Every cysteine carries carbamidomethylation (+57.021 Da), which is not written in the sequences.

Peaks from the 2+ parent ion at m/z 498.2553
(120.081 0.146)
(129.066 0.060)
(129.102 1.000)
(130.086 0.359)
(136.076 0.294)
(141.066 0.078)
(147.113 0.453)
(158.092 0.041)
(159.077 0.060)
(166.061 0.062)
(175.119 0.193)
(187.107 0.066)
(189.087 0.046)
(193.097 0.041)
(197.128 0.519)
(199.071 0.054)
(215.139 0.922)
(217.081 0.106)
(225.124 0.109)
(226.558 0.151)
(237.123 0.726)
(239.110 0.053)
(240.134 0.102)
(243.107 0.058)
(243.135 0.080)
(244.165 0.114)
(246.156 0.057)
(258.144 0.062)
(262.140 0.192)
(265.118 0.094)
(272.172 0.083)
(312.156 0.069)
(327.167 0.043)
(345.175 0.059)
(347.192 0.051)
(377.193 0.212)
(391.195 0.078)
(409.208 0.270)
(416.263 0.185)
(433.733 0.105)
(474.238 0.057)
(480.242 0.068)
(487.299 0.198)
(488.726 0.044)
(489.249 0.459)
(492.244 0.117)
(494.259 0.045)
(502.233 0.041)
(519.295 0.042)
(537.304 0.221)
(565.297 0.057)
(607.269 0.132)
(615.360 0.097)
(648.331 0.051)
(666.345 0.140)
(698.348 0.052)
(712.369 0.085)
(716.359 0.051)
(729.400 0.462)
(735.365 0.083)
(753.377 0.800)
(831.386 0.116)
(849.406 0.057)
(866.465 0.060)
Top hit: ELSEKFDK, 99%
Molecular formula: C44H70N10O16 | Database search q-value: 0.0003 | Protein match: Threonine--tRNA ligase (thrS, H9UC13) | Taxon: Fervidobacterium pennivorans | Observed mass: 994.496 Da | Order not fixed by the main ion series: none
Ion assignments: Imm-F at 120.081 | y1-H2O at 129.102 | y1-NH3 at 130.086 | y1 at 147.113 | internal SE-CO at 189.087 | internal SE-H2O at 199.071 | a2 at 215.139 | internal SE at 217.081 | b2-H2O at 225.124 | internal EK-H2O at 240.134 | b2 at 243.135 | internal EK at 258.144 | y2 at 262.140 | b3-H2O at 312.156 | internal SEK-H2O at 327.167 | internal SEK at 345.175 | y6++ at 377.193 | y3-H2O at 391.195 | y3 at 409.208 | y7++ at 433.733 | prec-H2O++ at 489.249 | internal SEKF at 492.244 | y4-H2O at 519.295 | y4 at 537.304 | y5-H2O at 648.331 | y5 at 666.345 | b6-H2O at 716.359 | y6-H2O at 735.365 | y6 at 753.377 | b7-H2O at 831.386 | b7 at 849.406 | y7 at 866.465
Likely also present: TYNQAGIAR, 2+, precursor 497.26. Ions: y1 at 175.119 | y2 at 246.156 | b2 at 265.118 | y4 at 416.263 | y5 at 487.299 | y6 at 615.360 | y7 at 729.400

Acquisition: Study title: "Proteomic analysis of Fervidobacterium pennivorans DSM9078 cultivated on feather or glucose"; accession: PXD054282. In terms of species, the sample is from Fervidobacterium pennivorans DSM 9078. Experimental condition: strain: DSM 9078; genome: CP003260. Proteolysis was carried out with trypsin. MS/MS acquired on Orbitrap Exploris 480.